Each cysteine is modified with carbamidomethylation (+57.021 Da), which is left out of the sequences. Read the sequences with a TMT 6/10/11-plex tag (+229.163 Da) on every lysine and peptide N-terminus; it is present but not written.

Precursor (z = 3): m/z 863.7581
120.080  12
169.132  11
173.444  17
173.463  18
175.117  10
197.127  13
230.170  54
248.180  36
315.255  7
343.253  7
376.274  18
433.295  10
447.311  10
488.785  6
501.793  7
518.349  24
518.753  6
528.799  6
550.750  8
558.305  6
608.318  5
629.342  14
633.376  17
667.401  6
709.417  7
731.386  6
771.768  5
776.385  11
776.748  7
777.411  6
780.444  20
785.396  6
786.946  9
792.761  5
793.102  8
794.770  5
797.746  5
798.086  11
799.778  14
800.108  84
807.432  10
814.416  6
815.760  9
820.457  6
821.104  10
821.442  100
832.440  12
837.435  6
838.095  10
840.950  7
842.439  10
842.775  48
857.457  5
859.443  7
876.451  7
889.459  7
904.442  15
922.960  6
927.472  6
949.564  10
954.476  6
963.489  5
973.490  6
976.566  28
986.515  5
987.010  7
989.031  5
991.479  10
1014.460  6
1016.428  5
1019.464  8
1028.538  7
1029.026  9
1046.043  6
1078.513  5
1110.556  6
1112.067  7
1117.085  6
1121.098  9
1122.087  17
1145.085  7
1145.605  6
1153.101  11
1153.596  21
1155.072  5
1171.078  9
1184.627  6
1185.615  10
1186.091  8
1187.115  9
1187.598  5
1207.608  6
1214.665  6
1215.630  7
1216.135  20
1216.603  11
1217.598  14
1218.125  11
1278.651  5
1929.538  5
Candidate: AQEAM(ox)QSSGFDSEPVFN(deam)AAK - firm, 99%
Elemental formula: C106[13C]8H175N25[15N]2O39S | Precursor error: +2.1 ppm | Share of listed intensity explained: 22% | Cleavages seen: 12 of 19 | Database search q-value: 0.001
Identified fragments: imm(F) at 120.080, tag ion at 230.170, y_1 at 376.274, y_2 at 447.311, y_7^2 at 488.785, y_3 at 518.349, b_3 at 558.305, b_4 at 629.342, y_4 at 633.376, b_5 at 776.385, y_5 at 780.444, b_6 at 904.442, b_7-CH4SO at 927.472, y_7 at 976.566, b_7 at 991.479, b_8 at 1078.513

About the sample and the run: The biological source of the sample is Arabidopsis thaliana. Sample details: material: seedling. Digestion enzyme: trypsin. Which instrument and fragmentation? Q Exactive and HCD.